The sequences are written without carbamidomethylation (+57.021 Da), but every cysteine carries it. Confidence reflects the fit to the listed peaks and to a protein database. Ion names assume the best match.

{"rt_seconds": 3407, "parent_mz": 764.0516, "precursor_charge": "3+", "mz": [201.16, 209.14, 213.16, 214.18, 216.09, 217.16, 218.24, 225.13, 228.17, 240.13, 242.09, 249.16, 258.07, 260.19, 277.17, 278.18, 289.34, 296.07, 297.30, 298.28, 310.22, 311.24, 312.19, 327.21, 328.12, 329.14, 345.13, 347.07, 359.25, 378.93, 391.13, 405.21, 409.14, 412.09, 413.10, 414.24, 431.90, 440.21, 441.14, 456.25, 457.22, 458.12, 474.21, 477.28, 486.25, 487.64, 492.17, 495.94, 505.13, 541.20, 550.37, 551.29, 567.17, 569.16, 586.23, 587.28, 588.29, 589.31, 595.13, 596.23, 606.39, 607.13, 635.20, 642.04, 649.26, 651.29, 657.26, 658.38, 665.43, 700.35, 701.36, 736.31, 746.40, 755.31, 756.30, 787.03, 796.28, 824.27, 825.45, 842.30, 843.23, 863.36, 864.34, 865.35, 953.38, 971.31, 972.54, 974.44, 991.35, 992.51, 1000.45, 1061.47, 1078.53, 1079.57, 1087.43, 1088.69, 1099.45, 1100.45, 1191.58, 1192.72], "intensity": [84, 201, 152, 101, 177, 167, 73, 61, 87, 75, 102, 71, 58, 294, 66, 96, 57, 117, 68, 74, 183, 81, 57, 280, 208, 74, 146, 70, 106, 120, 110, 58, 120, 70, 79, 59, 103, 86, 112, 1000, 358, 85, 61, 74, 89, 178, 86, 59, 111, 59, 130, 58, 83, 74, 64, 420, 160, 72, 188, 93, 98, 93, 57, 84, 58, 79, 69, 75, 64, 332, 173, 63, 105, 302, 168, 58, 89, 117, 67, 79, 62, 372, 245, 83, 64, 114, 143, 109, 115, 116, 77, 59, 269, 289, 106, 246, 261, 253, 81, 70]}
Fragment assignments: b2 (209.14), y2-H2O (242.09), y2 (260.19), b3 (296.07), b5²⁺ (298.28), y3 (359.25), b4-H2O (391.13), b4 (409.14), y4 (456.25), y4+i (457.22), b8²⁺ (486.25), b9-H2O²⁺ (541.20), b9²⁺ (550.37), y5 (587.28), y5+i (588.29), y6 (700.35), y6+i (701.36), b6 (755.31), b6+i (756.30), b13²⁺ (796.28), b7-H2O (824.27), b7-H2O+i (825.45), b7 (842.30), y7 (863.36), y7+i (864.34), b8-H2O (953.38), b8 (971.31), y8-NH3 (974.44), y9-NH3 (1061.47), y9 (1078.53), b9 (1099.45), y10 (1191.58), y10+i (1192.72)
Assignment: AHSLWCSEQLSQYLMPVIK
Confidence in the match: 99%
Formula: C103H160N26O29S2; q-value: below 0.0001; Source protein: Pulcherriminic acid synthase (cypX, O34926); Location: 176-194; Organism: Bacillus subtilis; Measured neutral mass: 2289.133 Da; Order not shown by the fragments: A1-H2, S11-Q12, I18-K19

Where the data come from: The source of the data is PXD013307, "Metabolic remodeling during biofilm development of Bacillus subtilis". The sample under study is from Bacillus subtilis subsp. subtilis NCIB 3610 = ATCC 6051 = DSM 10. The sample: strain: NCIB 3610; material: pellicle biofilm cells; time: 32 h. Digestion: trypsin. Fragmentation was carried out by HCD. Low-resolution MS/MS; allow 0.5 m/z on fragment masses.